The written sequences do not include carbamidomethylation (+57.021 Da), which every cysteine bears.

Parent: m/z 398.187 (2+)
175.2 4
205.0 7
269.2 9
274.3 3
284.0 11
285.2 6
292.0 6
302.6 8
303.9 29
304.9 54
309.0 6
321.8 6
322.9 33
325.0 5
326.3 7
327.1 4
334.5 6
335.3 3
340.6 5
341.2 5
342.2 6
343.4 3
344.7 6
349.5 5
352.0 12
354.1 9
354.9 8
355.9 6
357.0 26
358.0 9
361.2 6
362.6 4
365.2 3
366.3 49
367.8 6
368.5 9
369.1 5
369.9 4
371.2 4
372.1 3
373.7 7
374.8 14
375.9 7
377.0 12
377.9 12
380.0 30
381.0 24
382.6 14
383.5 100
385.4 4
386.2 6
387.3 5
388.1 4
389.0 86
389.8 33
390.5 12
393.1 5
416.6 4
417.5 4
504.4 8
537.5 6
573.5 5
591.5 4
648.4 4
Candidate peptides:
1. M[Oxidation]GSSIER (80%)
Interpreted peaks:
175.2 4 y1
205.0 7 b2
269.2 9 unassigned
274.3 3 unassigned
284.0 11 unassigned
285.2 6 unassigned
292.0 6 b3
302.6 8 unassigned
303.9 29 unassigned
304.9 54 unassigned
309.0 6 unassigned
321.8 6 unassigned
322.9 33 unassigned
325.0 5 unassigned
326.3 7 unassigned
327.1 4 unassigned
334.5 6 unassigned
335.3 3 unassigned
340.6 5 unassigned
341.2 5 unassigned
342.2 6 unassigned
343.4 3 unassigned
344.7 6 unassigned
349.5 5 unassigned
352.0 12 unassigned
354.1 9 unassigned
354.9 8 unassigned
355.9 6 unassigned
357.0 26 unassigned
358.0 9 unassigned
361.2 6 b4-H2O
362.6 4 unassigned
365.2 3 unassigned
366.3 49 unassigned
367.8 6 unassigned
368.5 9 unassigned
369.1 5 unassigned
369.9 4 unassigned
371.2 4 unassigned
372.1 3 unassigned
373.7 7 unassigned
374.8 14 unassigned
375.9 7 unassigned
377.0 12 unassigned
377.9 12 unassigned
380.0 30 unassigned
381.0 24 unassigned
382.6 14 unassigned
383.5 100 unassigned
385.4 4 unassigned
386.2 6 unassigned
387.3 5 unassigned
388.1 4 unassigned
389.0 86 parent-H2O²⁺
389.8 33 unassigned
390.5 12 unassigned
393.1 5 unassigned
416.6 4 unassigned
417.5 4 unassigned
504.4 8 y4
537.5 6 unassigned
573.5 5 unassigned
591.5 4 unassigned
648.4 4 y6

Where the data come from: Sampled organism(s): Mus musculus. The protease used was trypsin. The measurements were made on LTQ Orbitrap Velos Pro. Fragment m/z values are accurate only to about 0.5.